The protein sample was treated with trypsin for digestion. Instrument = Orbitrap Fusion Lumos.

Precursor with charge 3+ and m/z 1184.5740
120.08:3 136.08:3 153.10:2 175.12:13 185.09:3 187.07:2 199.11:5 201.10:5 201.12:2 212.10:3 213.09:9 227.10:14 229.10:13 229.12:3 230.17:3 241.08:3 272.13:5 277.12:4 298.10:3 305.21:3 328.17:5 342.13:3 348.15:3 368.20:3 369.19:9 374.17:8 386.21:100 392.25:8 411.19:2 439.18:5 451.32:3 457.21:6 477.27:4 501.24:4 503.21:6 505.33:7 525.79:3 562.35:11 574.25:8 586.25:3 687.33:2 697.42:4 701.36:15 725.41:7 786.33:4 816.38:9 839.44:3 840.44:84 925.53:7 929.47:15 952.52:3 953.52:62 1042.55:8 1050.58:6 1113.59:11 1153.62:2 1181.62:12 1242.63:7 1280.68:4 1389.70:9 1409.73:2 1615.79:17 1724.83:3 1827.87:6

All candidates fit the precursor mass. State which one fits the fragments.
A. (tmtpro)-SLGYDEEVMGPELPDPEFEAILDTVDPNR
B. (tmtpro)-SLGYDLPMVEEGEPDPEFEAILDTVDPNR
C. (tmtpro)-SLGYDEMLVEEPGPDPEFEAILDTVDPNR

B - (tmtpro)-SLGYDLPMVEEGEPDPEFEAILDTVDPNR.

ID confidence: very strong
Explained peaks: 120.08: imm F, 136.08: imm Y, 175.12: y1, 185.09: internal-PD-CO, 187.07: internal-EG, 199.11: internal-EP-CO, 201.10: internal-PM-CO, 201.12: internal-TV, 212.10: internal-PN, 213.09: internal-PD, 227.10: internal-EP, 229.10: internal-PM, 229.12: internal-DL, 272.13: y2-NH3, 277.12: internal-EF, 305.21: tag ion, 328.17: internal-PMV, 342.13: internal-EPD, 348.15: internal-FEA, 368.20: y3-H2O, 369.19: y3-NH3, 374.17: internal-PEF, 386.21: y3, 392.25: b1, 439.18: internal-EPDP, 457.21: internal-DLPM, 501.24: y4, 503.21: internal-PEFE, 505.33: b2, 562.35: b3, 574.25: internal-PEFEA, 586.25: internal-PMVEE, 687.33: internal-PEFEAI, 697.42: a4, 701.36: y6, 725.41: b4, 816.38: y7, 840.44: b5, 925.53: a6, 929.47: y8, 953.52: b6, 1042.55: y9, 1050.58: b7, 1113.59: y10, 1153.62: a8, 1181.62: b8, 1242.63: y11, 1280.68: b9, 1389.70: y12, 1409.73: b10, 1615.79: y14, 1724.83: b13, 1827.87: y16